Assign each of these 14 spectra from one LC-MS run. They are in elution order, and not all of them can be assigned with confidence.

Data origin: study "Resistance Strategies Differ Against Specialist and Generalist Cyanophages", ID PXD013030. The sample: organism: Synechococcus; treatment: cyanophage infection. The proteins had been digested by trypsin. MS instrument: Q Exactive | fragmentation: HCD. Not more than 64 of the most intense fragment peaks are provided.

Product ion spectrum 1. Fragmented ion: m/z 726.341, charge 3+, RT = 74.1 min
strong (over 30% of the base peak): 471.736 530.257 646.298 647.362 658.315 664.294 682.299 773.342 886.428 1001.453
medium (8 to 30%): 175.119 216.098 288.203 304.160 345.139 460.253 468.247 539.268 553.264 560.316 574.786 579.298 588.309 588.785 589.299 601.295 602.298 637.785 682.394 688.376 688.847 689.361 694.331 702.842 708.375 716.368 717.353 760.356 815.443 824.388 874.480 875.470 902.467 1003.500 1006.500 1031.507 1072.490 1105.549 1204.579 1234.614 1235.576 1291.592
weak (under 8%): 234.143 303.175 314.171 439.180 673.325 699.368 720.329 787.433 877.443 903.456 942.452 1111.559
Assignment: [Carbamidomethyl]-KGQAEKQDYADIDGAPEER
Conf.: low, 50%
Close rivals: K[Carbamidomethyl]GQAEKQDYADIDGAPEER (very low, 10%); KGQAEK[Carbamidomethyl]QDYADIDGAPEER (very low, 5%)
These differ only in where the modification sits.
Fragment annotation (top candidate): y7 at 773.34 | b11++ at 646.30 | y6 at 658.32 | y9 at 1001.45 | y4 at 530.26 | y8 at 886.43 | b8++ at 471.74 | y1 at 175.12 | y10 at 1072.49 | b10++ at 588.79 | b13++ at 760.36 | b9++ at 553.26 | y2 at 304.16 | b12++ at 702.84 | y5 at 601.30 | b12-NH3++ at 694.33 | b15++ at 824.39 | b11 at 1291.59 | b11-NH3++ at 637.79

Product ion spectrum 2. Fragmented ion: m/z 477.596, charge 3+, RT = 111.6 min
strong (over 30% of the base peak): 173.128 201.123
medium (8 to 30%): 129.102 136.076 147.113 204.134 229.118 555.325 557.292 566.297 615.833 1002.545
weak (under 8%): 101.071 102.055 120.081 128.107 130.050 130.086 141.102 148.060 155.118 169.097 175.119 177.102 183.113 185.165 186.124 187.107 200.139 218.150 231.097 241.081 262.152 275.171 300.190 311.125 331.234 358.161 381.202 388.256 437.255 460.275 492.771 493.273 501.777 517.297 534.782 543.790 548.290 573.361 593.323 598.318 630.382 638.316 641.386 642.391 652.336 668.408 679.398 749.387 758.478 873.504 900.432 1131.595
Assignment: SLVEEDKLE[Carbamidomethyl]LAK
Conf.: low, 55%
Close rivals: SLVEEDK[Carbamidomethyl]LELAK (very low, 15%)
These differ only in where the modification sits.
Fragment annotation (top candidate): a2 at 173.13 | b2 at 201.12 | y10++ at 615.83 | y9++ at 566.30 | y9-H2O++ at 557.29 | internal VE at 229.12 | y1-H2O at 129.10 | y1 at 147.11 | y8 at 1002.55 | y2 at 218.15 | y1-NH3 at 130.09 | y8-H2O++ 13C at 493.27 | y8-H2O++ at 492.77 | y5 at 630.38 | y4 at 517.30 | Imm-E at 102.06 | y8++ at 501.78 | y7 at 873.50 | y6 at 758.48 | y7++ at 437.26 | y3 at 331.23 | y9 at 1131.60 | y2-H2O at 200.14 | b3 at 300.19 | internal VEE at 358.16 | b10-H2O++ at 598.32 | b2-H2O at 183.11

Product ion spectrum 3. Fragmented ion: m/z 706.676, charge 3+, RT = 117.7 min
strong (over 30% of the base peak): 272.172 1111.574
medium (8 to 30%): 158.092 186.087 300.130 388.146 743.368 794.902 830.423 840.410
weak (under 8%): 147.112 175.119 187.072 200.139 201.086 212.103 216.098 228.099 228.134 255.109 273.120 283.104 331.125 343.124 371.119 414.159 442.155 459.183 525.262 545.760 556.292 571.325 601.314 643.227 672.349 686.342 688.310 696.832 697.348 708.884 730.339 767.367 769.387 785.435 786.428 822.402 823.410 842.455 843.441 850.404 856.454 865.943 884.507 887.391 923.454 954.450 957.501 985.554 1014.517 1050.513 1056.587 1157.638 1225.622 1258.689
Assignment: [Carbamidomethyl]-TNDAAGDGTTTATVLAHAM[Oxidation]VK
Conf.: moderate, 65%
Fragment annotation: b3 at 388.15 | y16++ at 794.90 | y17++ at 830.42 | y6 at 672.35 | y7 at 785.44 | y9 at 985.55 | y5 at 601.31 | b2 at 273.12 | b4 at 459.18 | b2-H2O at 255.11 | y10 at 1056.59 | y19++ at 923.45 | internal GDGT at 331.13 | y11 at 1157.64 | b4-NH3 at 442.16 | y18++ at 865.94 | y12 at 1258.69 | y8 at 884.51 | y1 at 147.11 | y14++ at 708.88 | b3-NH3 at 371.12

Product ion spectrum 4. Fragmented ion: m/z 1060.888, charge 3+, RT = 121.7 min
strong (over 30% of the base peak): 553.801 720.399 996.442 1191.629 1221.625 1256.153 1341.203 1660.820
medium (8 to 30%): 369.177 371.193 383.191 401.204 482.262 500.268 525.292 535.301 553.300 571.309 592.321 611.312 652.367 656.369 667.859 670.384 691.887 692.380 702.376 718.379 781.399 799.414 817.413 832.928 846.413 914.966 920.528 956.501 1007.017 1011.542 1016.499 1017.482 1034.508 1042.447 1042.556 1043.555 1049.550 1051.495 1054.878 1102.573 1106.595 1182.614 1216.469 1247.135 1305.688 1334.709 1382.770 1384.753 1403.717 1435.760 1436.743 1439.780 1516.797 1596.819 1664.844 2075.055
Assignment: AIESVAVEPSHSPVITQTINGETVK[Carboxymethyl]PGPHK
Conf.: very low, 30%
Fragment annotation: y11 at 1221.63 | y22++ at 1191.63 | y25++ at 1341.20 | y23++ at 1256.15 | y11++ at 611.31 | b6 at 571.31 | y12 at 1334.71 | b15 at 1516.80 | b5-H2O at 482.26 | y24++ at 1305.69 | y5 at 535.30 | y13 at 1435.76 | y15 at 1664.84 | b4-H2O at 383.19 | parent-H2O+++ at 1054.88 | b8 at 799.41 | b7 at 670.38 | b18-H2O++ at 914.97 | b5 at 500.27 | y22-H2O++ at 1182.61 | y23-H2O++ at 1247.14 | y13++ at 718.38 | b6-H2O at 553.30 | b7-H2O at 652.37 | b14 at 1403.72 | b8-H2O at 781.40 | y15++ at 832.93 | y12++ at 667.86 | b4 at 401.20 | y27+++ at 956.50 | b11-H2O at 1102.57

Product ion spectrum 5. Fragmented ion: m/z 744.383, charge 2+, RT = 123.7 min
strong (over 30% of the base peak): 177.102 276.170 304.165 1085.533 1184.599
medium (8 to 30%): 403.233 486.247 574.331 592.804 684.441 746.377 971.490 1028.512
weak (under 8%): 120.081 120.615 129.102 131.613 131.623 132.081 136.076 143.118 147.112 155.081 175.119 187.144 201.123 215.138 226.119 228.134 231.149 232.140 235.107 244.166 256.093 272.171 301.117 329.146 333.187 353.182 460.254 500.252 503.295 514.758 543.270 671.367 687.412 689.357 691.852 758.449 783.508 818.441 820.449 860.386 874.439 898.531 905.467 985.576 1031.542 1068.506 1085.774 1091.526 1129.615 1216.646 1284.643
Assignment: [Carbamidomethyl]-FVVGGPQGDAGLTGR
Conf.: low, 55%
Fragment annotation: a2 at 276.17 | y13 at 1184.60 | y12 at 1085.53 | b2 at 304.17 | a1 at 177.10 | y10 at 971.49 | y6 at 574.33 | y11 at 1028.51 | y8 at 746.38 | b3 at 403.23 | y10++ at 486.25 | y13++ at 592.80 | y11++ at 514.76 | y1 at 175.12 | internal GP at 155.08 | internal LT-CO at 187.14 | Imm-F at 120.08 | y7 at 689.36 | y3 at 333.19 | y12++ at 543.27 | y2 at 232.14 | internal LT at 215.14 | y12-NH3 at 1068.51 | y5 at 503.30 | internal PQ at 226.12 | y9 at 874.44 | b4 at 460.25

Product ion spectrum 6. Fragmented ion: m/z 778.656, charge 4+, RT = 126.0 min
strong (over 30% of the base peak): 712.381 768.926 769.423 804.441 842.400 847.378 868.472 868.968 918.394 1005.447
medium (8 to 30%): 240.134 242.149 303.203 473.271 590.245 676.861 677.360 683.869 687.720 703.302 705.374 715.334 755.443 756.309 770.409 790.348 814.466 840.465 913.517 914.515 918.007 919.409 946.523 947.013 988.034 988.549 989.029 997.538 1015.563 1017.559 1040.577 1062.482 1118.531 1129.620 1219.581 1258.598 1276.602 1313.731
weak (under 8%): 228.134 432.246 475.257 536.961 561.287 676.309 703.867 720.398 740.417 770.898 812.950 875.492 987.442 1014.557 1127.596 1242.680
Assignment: IK[Carboxymethyl]EQAKPIADSNAIAQVGTISAGNDEEVGK
Conf.: very low, 15%
Close rivals: IKEQAK[Carboxymethyl]PIADSNAIAQVGTISAGNDEEVGK (very low, 15%)
These differ only in where the modification sits.
Fragment annotation (top candidate): y10 at 1005.45 | y8 at 847.38 | b16++ at 868.97 | b14++ at 769.42 | y13 at 1276.60 | b19-NH3++ at 989.03 | y3 at 303.20 | y11 at 1118.53 | y13-H2O at 1258.60 | b19++ at 997.54 | b18++ at 947.01 | y7 at 790.35 | b12++ at 677.36 | y12 at 1219.58 | y5 at 561.29 | y6 at 676.31 | internal QV at 228.13 | b15+++ at 536.96 | y4 at 432.25 | b13-H2O++ at 703.87 | y10-H2O at 987.44

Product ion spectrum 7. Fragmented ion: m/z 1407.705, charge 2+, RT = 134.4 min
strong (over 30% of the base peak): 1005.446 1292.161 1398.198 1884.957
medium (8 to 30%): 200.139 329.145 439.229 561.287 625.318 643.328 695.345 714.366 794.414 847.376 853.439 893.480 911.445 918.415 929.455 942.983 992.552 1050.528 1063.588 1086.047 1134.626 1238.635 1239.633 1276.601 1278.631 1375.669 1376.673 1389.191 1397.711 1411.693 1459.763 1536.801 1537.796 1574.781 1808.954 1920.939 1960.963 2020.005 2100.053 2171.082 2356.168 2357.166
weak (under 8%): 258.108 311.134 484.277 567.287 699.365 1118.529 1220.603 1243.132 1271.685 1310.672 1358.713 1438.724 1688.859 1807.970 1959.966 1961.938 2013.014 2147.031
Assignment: EQAKPIADSN[Deamidated]AIAQVGTISAGNDEEVGK at M+1
Conf.: moderate, 65%
Close rivals: EQAKPIADSNAIAQVGTISAGNDEEVGK at M+2 (very low, 20%)
A deamidated peptide is hard to tell from a heavier isotope of the unmodified one.
Fragment annotation (top candidate): parent-H2O++ at 1398.20 | y10 at 1005.45 | y16 at 1574.78 | y24 at 2357.17 | y13 at 1276.60 | b8 at 853.44 | y20 at 1960.96 | y26++ at 1278.63 | b12 at 1239.63 | y8 at 847.38 | b18 at 1808.95 | b15 at 1537.80 | internal AK at 200.14 | y5 at 561.29 | y14 13C at 1376.67 | y14 at 1375.67 | y9 at 918.42 | b4-H2O at 439.23 | b3 at 329.15 | b3-H2O at 311.13 | y22 at 2147.03 | b14 at 1438.72 | b2 at 258.11 | y11 at 1118.53 | b13 at 1310.67 | y25++ at 1243.13
Apparently also in the isolation window: TEPTTLASQPNVDTSHAAVVVQQTYR (2+, m/z 1407.21): y4 at 567.29 | b6 at 643.33 | y5 at 695.35 | b7 at 714.37 | y6 at 794.41 | y7 at 893.48 | b9 at 929.46 | y8 at 992.55 | y9 at 1063.59 | y10 at 1134.63 | y11 at 1271.69 | y12 at 1358.71 | y13 at 1459.76 | y17 at 1884.96 | b19 at 1920.94 | y18 at 2013.01 | b20 at 2020.01 | y19 at 2100.05 | y20 at 2171.08

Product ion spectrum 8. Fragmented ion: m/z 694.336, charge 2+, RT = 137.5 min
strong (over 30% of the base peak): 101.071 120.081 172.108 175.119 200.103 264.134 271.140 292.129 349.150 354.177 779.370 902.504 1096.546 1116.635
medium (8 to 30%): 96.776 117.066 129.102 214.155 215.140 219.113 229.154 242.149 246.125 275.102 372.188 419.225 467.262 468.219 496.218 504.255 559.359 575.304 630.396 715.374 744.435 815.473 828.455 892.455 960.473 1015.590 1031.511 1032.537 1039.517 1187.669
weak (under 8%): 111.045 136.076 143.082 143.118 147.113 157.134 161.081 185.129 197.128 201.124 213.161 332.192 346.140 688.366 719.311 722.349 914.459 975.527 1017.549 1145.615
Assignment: [Carbamidomethyl]-SFGFIGM[Oxidation]GVSGGAK
Conf.: moderate, 65%
Fragment annotation: a2 at 264.13 | y9 at 779.37 | b2 at 292.13 | b3 at 349.15 | Imm-F at 120.08 | y12 at 1096.55 | y9-CH4SO at 715.37 | y10 at 892.46 | y5 at 419.23 | a1 at 117.07 | y1-H2O at 129.10 | b4 at 496.22 | y10-CH4SO at 828.46 | y11 at 1039.52 | y2-NH3 at 201.12 | y4 at 332.19 | y8 at 722.35 | y1 at 147.11 | y11-CH4SO at 975.53

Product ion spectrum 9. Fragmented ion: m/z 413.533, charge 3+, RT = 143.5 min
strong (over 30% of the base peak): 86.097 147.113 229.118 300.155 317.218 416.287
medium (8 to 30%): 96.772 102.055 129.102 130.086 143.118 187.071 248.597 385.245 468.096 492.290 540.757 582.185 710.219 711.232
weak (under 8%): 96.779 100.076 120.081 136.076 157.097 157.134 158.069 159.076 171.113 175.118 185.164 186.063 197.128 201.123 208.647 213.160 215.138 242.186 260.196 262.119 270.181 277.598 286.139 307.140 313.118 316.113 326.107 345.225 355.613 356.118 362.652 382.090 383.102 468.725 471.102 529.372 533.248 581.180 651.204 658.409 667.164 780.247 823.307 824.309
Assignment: VGEEIEIVGIK with an iron(III) ion in place of three protons (+52.911 Da); the site is not settled
Conf.: high, 90%
Fragment annotation: Imm-L/I at 86.10 | y1 at 147.11 | y3 at 317.22 | y4 at 416.29 | y1-NH3 at 130.09 | a2 at 129.10 | internal GI-CO at 143.12 | Imm-E at 102.06 | b6 at 710.22 | b4 at 468.10 | internal GE at 187.07 | b5 at 581.18 | y2 at 260.20 | y5 at 529.37 | internal GI at 171.11 | y4++ at 208.65 | b2 at 157.10 | internal IVG at 270.18 | internal GE-CO at 159.08 | b3 at 286.14 | y6 at 658.41 | y2-H2O at 242.19 | b7 at 823.31 | internal IV at 213.16 | internal IV-CO at 185.16

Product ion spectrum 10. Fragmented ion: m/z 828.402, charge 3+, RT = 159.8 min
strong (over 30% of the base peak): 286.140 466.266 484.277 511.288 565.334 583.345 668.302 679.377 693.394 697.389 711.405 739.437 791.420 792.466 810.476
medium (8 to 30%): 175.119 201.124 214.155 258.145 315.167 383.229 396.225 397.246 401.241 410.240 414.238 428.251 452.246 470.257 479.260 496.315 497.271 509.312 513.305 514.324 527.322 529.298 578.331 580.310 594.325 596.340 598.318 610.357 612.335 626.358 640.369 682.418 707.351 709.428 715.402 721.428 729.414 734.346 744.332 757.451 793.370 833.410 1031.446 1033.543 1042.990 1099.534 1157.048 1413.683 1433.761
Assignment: [Carbamidomethyl]-IDIEDSGIVTIASHDGAAADEAQK
Conf.: very low, 35%
Fragment annotation: b2 at 286.14 | y15-NH3++ at 734.35 | y22++ at 1099.53 | y21++ at 1042.99 | a2 at 258.15 | y23++ at 1157.05

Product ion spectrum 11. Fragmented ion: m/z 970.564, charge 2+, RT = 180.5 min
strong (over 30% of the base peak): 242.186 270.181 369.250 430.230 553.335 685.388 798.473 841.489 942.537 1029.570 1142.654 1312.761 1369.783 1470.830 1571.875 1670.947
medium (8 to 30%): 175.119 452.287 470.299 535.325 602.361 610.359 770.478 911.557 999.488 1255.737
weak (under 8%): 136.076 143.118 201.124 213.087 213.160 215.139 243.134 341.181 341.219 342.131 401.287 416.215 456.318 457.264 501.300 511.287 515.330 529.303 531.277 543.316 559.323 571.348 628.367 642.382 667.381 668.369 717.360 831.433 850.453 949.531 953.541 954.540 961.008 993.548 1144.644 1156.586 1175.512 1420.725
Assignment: [Carbamidomethyl]-VIVTTGGILSTPAASNLIR
Conf.: moderate, 65%
Fragment annotation: y11 at 1142.65 | b2 at 270.18 | a2 at 242.19 | y8 at 841.49 | y10 at 1029.57 | b7 at 685.39 | b3 at 369.25 | y16 at 1571.88 | y14 at 1369.78 | y9 at 942.54 | b8 at 798.47 | b5-H2O at 553.34 | y13 at 1312.76 | y15 at 1470.83 | y17 at 1670.95 | b4 at 470.30 | b4-H2O at 452.29 | b6-H2O at 610.36 | a8 at 770.48 | y12 at 1255.74 | y1 at 175.12 | b9 at 911.56 | y5 at 602.36 | b7-H2O at 667.38 | internal VT at 201.12 | internal NLI at 341.22 | b5 at 571.35 | y4 at 515.33 | b6 at 628.37 | internal TPAA at 341.18 | internal IV at 213.16 | y3 at 401.29

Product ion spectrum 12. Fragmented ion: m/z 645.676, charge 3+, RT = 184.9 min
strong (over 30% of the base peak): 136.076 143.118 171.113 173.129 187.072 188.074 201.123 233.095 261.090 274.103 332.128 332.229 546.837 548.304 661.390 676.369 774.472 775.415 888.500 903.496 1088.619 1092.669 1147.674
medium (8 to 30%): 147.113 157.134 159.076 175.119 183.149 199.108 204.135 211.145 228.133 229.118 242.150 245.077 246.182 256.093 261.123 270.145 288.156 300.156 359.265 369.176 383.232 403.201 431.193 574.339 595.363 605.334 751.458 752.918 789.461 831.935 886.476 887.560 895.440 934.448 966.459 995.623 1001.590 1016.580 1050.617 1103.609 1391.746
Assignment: MEAVLDEPYILLTDK[Carbamidomethyl]K
Conf.: low, 45%
Close rivals: MEAVLDEPYILLTDKK[Carbamidomethyl] (very low, 30%)
These differ only in where the modification sits.
Fragment annotation (top candidate): b2 at 261.09 | y9 at 1147.67 | a2 at 233.10 | b3 at 332.13 | y6 at 774.47 | y5 at 661.39 | y4 at 548.30 | y2 at 332.23 | Imm-Y at 136.08 | y9++ at 574.34 | y1 at 147.11 | y7 at 887.56 | y12++ at 752.92 | y11 at 1391.75 | b4 at 431.19 | a4 at 403.20 | y8 at 1050.62 | internal EAV at 300.16

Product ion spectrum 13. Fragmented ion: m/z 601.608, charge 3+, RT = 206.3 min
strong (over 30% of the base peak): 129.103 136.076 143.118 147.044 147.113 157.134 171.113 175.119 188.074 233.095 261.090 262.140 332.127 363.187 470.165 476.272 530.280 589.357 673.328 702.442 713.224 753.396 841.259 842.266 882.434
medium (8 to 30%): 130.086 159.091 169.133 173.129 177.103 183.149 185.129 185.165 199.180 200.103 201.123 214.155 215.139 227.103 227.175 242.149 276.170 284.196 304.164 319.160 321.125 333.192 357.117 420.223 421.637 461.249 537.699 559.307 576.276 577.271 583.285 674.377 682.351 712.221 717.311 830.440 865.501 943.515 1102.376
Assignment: MEAVLDEPYILLTDK and an iron(III) ion in place of three protons (+52.911 Da), position not fixed by the fragments
Conf.: high, 90%
Fragment annotation: Imm-Y at 136.08 | y5 at 589.36 | y4 at 476.27 | b2 at 261.09 | a2 at 233.10 | y3 at 363.19 | y1 at 147.11 | b3 at 332.13 | y2 at 262.14 | y1-H2O at 129.10 | y6 at 702.44 | b7 at 841.26 | y1-NH3 at 130.09 | b6 at 712.22 | internal AVL at 284.20 | y7 at 865.50

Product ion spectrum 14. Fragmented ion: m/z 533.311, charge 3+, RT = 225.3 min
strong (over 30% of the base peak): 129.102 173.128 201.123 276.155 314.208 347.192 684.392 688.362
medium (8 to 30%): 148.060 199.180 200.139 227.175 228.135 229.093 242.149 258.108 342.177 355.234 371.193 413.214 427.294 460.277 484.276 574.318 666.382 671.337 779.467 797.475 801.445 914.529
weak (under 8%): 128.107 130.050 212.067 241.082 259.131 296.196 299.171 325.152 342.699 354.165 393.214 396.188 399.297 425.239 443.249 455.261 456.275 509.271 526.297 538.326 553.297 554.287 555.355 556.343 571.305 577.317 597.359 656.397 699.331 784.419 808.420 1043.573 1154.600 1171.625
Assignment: TVLIQELINNIAKE
Conf.: very high, 99%
Modifications: none
Elemental formula: C71H124N18O23
Bonds covered: 12 of 13
Cleavage: one end was not made by the enzyme
Fragment annotation: a2 at 173.13 | y6 at 688.36 | b2 at 201.12 | y3 at 347.19 | y2 at 276.16 | b6 at 684.39 | b3 at 314.21 | y7 at 801.45 | internal INN at 342.18 | internal AK at 200.14 | internal LI-CO at 199.18 | internal NN at 229.09 | b6-H2O at 666.38 | internal IQE at 371.19 | internal LIQE at 484.28 | y5 at 574.32 | b4 at 427.29 | internal QE at 258.11 | internal IN at 228.14 | y6-NH3 at 671.34 | y1 at 148.06 | b7-H2O at 779.47 | y4 at 460.28 | internal IQ at 242.15 | internal NNIA at 413.21 | internal LI at 227.18 | b7 at 797.48 | y8 at 914.53 | internal LIQ at 355.23 | y9 at 1043.57 | b5 at 555.36 | y10-H2O++ at 577.32 | y1-H2O at 130.05 | y7-NH3 at 784.42 | b5-NH3 at 538.33 | internal LINN at 455.26 | y10 at 1171.63 | y2-NH3 at 259.13 | internal NIA at 299.17 | y10-NH3 at 1154.60 | a4 at 399.30 | y4-NH3 at 443.25 | a6 at 656.40 | b3-H2O at 296.20